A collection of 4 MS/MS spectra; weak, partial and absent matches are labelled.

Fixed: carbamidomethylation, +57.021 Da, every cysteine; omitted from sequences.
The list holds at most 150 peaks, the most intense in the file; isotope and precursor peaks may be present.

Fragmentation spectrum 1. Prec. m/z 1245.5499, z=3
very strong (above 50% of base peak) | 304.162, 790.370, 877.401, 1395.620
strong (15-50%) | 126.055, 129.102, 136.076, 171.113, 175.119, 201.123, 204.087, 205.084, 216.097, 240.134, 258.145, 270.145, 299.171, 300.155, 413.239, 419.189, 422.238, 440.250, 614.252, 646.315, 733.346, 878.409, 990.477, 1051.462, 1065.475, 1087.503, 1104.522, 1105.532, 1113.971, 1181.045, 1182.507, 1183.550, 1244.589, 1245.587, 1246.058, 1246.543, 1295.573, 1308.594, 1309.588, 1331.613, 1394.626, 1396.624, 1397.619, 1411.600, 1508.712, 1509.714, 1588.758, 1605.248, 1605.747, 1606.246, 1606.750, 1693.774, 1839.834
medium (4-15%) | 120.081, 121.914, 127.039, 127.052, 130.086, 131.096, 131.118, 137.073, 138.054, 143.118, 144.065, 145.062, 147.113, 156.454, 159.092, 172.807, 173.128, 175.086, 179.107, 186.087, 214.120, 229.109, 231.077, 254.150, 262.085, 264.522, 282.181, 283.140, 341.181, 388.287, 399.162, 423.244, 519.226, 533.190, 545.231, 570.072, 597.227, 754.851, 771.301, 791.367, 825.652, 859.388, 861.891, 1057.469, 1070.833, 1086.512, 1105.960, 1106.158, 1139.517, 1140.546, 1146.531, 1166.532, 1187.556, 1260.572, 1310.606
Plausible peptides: unknown

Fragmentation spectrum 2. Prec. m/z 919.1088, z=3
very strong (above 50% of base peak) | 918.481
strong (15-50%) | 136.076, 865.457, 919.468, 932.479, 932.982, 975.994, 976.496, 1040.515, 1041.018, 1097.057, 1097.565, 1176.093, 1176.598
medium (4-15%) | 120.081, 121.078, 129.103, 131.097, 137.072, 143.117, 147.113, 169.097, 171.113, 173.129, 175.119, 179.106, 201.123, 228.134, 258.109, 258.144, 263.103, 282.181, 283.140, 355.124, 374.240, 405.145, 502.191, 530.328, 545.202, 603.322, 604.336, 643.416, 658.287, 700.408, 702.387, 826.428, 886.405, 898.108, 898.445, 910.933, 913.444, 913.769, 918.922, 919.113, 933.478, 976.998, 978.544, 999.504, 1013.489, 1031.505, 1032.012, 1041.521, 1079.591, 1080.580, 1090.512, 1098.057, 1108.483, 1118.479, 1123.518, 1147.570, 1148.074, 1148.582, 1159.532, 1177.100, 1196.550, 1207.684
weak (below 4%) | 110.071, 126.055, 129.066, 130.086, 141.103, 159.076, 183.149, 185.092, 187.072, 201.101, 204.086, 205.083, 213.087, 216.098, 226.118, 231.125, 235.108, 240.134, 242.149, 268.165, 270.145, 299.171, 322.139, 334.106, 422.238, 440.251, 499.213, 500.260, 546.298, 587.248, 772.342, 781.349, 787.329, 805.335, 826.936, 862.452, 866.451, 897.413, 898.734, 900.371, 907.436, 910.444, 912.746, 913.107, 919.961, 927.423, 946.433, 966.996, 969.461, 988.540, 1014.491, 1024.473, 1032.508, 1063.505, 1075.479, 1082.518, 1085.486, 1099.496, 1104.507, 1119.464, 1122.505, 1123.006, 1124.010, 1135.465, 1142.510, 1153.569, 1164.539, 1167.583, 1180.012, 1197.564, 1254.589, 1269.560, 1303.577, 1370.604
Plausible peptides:
#1 AGEM[Oxidation]GTLESPDDESIKTLYVGGLNSR: confident, 99%
Annotation: 175.119 -> y1; 546.298 -> y5; 603.322 -> y6; 702.387 -> y7; 865.457 -> y8; 978.544 -> y9; 1079.591 -> y10; 1207.684 -> y11; 604.336 -> y11^2; 826.428 -> y15^2; 932.479 -> y17^2; 975.994 -> y18^2; 1040.515 -> y19^2; 1097.057 -> y20^2; 1147.570 -> y21^2; 1176.093 -> y22^2; 129.066 -> b2; 258.109 -> b3; 405.145 -> b4; 805.335 -> b8; 966.996 -> y18-H2O^2; 1031.505 -> y19-H2O^2; 1167.583 -> y22-NH3^2; 499.213 -> b6-CH4SO; 545.202 -> b6-H2O; 658.287 -> b7-H2O; 787.329 -> b8-H2O; 913.107 -> parent-H2O^3; 913.444 -> parent-NH3^3; 919.113 -> parent^3; 143.117 -> GL-CO internal; 159.076 -> GT internal; 171.113 -> GL internal; 173.129 -> SI-CO internal; 185.092 -> SP internal; 187.072 -> GE internal; 201.123 -> SI internal; 213.087 -> PD internal; 228.134 -> LN internal; 334.106 -> GEM[Oxidation] internal; 136.076 -> Y immonium; 826.936 -> y15^2 M+1; 866.451 -> y8 M+1; 913.769 -> parent-NH3^3 M+1; 932.982 -> y17^2 M+1; 933.478 -> y17^2 M+2; 976.496 -> y18^2 M+1; 976.998 -> y18^2 M+2; 1032.012 -> y19-H2O^2 M+1; 1032.508 -> y19-H2O^2 M+2; 1041.018 -> y19^2 M+1; 1041.521 -> y19^2 M+2; 1080.580 -> y10 M+1; 1097.565 -> y20^2 M+1; 1098.057 -> y20^2 M+2; 1148.074 -> y21^2 M+1; 1148.582 -> y21^2 M+2; 1176.598 -> y22^2 M+1; 1177.100 -> y22^2 M+2

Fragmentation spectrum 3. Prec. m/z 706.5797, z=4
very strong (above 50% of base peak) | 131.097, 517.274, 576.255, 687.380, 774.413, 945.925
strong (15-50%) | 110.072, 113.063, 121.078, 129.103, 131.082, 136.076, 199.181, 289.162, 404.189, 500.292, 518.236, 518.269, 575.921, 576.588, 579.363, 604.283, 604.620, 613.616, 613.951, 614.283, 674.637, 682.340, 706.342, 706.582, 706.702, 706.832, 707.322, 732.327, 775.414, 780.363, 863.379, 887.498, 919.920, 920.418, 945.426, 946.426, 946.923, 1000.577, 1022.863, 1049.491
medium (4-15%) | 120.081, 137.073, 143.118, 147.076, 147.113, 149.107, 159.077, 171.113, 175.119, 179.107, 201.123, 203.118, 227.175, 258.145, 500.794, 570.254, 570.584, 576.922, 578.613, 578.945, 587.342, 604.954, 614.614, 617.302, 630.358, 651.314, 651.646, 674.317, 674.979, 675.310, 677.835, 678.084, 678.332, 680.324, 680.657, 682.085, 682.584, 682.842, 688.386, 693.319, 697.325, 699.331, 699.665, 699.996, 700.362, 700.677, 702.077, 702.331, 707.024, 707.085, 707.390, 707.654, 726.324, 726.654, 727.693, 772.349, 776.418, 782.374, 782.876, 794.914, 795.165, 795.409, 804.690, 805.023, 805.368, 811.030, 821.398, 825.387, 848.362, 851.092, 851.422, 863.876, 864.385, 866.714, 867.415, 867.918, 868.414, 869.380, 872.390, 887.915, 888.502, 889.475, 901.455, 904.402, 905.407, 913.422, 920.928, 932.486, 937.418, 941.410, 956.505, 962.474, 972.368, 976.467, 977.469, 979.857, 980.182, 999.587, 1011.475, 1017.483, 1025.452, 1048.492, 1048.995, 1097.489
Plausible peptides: not identified

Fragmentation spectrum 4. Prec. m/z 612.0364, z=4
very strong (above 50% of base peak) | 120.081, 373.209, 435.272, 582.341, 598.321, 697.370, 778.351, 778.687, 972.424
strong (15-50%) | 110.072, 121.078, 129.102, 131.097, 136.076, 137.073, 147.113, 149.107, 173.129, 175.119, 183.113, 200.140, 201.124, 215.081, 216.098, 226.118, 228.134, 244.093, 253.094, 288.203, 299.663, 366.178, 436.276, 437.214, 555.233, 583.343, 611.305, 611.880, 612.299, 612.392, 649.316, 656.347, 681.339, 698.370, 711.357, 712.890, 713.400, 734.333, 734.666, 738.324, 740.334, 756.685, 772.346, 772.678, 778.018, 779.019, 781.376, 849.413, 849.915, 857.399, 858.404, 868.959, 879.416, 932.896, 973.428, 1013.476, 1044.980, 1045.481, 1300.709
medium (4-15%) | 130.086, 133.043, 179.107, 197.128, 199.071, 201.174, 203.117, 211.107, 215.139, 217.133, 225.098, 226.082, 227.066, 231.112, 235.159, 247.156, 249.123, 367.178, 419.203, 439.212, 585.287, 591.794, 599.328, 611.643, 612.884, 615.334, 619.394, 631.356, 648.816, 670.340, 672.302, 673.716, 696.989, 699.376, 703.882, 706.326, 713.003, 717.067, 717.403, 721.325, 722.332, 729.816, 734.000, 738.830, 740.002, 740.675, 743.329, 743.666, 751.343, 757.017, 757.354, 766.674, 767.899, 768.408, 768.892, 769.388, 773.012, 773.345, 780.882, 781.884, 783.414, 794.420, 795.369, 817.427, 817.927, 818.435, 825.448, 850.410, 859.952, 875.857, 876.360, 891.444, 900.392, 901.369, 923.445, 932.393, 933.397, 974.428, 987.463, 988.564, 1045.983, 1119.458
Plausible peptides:
#1 INEDEFHKLSLM[Oxidation]DCDFFIR: confident, 99%
Annotation: 175.119 -> y1; 288.203 -> y2; 435.272 -> y3; 582.341 -> y4; 697.370 -> y5; 857.399 -> y6; 972.424 -> y7; 1119.458 -> y8; 780.882 -> y12^2; 849.413 -> y13^2; 987.463 -> y15^2; 1044.980 -> y16^2; 696.989 -> y16^3; 740.002 -> y17^3; 778.018 -> y18^3; 228.134 -> b2; 1013.476 -> b8; 932.393 -> b15^2; 211.107 -> b2-NH3; 200.140 -> a2; 110.072 -> H immonium; 120.081 -> F immonium; 133.043 -> C(cam) immonium; 436.276 -> y3 M+1; 583.343 -> y4 M+1; 698.370 -> y5 M+1; 699.376 -> y5 M+2; 740.334 -> y17^3 M+1; 740.675 -> y17^3 M+2; 778.351 -> y18^3 M+1; 778.687 -> y18^3 M+2; 779.019 -> y18^3 M+3; 781.376 -> y12^2 M+1; 781.884 -> y12^2 M+2; 849.915 -> y13^2 M+1; 850.410 -> y13^2 M+2; 858.404 -> y6 M+1; 932.896 -> b15^2 M+1; 933.397 -> b15^2 M+2; 973.428 -> y7 M+1; 974.428 -> y7 M+2; 1045.481 -> y16^2 M+1; 1045.983 -> y16^2 M+2

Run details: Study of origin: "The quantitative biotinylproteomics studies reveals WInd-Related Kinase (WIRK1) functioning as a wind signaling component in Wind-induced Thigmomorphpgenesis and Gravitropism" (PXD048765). Material from Arabidopsis thaliana was analysed. Instrument of acquisition: Orbitrap Fusion Lumos.